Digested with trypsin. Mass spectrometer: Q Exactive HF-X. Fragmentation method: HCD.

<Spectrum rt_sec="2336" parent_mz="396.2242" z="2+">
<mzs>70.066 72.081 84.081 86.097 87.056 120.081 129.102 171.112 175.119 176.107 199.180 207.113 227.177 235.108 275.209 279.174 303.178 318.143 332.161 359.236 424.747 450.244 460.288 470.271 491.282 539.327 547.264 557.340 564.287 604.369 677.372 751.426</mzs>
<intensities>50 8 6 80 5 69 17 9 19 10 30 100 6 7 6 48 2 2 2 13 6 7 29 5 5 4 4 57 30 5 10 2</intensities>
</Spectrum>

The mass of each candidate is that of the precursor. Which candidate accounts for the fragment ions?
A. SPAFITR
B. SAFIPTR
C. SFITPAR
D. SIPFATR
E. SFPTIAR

E, i.e. SFPTIAR. Ion types: b and y; matched: 1 for A, 1 for B, 4 for C, 1 for D and 7 for E.

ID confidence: 0.95
Fragment matches: 175.119 y(1), 359.236 y(3), 460.288 y(4), 557.340 y(5), 279.174 y(5) 2+, 235.108 b(2), 332.161 b(3), 539.327 y(5)-H2O, 207.113 a(2), 70.066 P immonium, 86.097 L/I immonium, 120.081 F immonium